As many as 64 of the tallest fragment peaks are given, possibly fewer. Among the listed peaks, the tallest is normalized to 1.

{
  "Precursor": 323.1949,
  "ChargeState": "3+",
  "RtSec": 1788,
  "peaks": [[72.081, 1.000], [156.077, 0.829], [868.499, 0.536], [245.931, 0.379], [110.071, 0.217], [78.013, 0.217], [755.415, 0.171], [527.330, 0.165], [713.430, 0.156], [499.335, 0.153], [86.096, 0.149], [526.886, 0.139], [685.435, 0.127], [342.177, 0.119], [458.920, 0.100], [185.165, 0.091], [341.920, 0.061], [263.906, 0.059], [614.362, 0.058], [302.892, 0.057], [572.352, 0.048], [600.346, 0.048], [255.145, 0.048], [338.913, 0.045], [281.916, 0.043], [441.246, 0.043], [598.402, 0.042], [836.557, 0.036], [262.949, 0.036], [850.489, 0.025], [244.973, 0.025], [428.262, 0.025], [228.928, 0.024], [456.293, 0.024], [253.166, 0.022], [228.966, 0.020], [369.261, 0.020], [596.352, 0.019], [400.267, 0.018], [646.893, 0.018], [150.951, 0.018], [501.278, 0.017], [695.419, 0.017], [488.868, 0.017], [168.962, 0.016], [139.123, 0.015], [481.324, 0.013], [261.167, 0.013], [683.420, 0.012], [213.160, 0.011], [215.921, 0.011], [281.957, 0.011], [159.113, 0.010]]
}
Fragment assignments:
y1 156.08
y2 255.15
y3 342.18
y4 441.25
y7 755.42
y8 868.50
b2 213.16
b3 369.26
b4 456.29
b5 527.33
b7 713.43
y8-H2O 850.49
b7-H2O 695.42
a2 185.17
a5 499.34
a7 685.44
internal-IRSA 428.26
immonium V 72.08
immonium L/I 86.10
immonium H 110.07
Top candidate: VIRSAVSVH - near certain
Modified residues: none; Formula: C42H74N14O12; Monoisotopic mass: 966.5611 Da; Error: +1.9 ppm; Intensity explained: 70%; Backbone bonds with an ion: 8 of 8; Source protein: ATP synthase peripheral stalk subunit F6, mitochondrial (ATP5PF, P18859); Observed mass: 966.563 Da; Order not fixed by the main ion series: none

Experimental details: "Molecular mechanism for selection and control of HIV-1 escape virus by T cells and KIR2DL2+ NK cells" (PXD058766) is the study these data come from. Organisms in this study: Homo sapiens and Human immunodeficiency virus 1. Sample details: strain: CD4.221-C*12:02; material: B lymphoblastoid cells; treatment: HIV-1 NL4-3 PolV472A infection; genotype: virus Pol V472A mutant; time: 3 days post infection; extract: HLA class I peptides (W6/32 immunoprecipitation); fraction: odd fraction pool. The peptides went into the measurement without being digested by a protease. The instrument in this experiment was Q Exactive HF.